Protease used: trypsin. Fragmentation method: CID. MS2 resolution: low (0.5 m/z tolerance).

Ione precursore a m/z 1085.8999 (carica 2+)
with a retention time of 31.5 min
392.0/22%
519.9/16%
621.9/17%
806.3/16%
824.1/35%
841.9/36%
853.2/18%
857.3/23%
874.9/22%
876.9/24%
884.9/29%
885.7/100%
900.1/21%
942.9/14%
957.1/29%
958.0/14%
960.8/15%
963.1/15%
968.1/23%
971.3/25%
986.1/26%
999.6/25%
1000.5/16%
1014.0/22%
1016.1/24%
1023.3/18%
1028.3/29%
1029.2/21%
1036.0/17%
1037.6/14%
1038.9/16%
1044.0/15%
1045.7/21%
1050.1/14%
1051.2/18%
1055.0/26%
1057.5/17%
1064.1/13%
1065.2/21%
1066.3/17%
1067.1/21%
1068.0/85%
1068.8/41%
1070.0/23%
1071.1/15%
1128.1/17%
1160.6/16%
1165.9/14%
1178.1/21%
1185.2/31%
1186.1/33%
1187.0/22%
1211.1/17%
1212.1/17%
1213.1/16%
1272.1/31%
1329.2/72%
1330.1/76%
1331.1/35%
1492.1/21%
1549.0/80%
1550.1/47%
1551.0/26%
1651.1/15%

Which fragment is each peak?
392.0: y3; 519.9: y4; 621.9: b7; 824.1: b9-H2O; 841.9: b9; 885.7: y18^2; 900.1: y7; 942.9: y19^2; 957.1: y8; 958.0: y8 13C; 968.1: b11-H2O; 971.3: y20^2; 986.1: b11; 999.6: y21^2; 1014.0: y9; 1028.3: y22^2; 1128.1: y11; 1185.2: y12; 1272.1: y13; 1329.2: y14; 1651.1: b19

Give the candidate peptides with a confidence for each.
1) DGGGDGYGYGSGGGGGGC(+57.02)YQC(+57.02)GR | 99%

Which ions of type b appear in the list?
b7, b9, b11 and b19.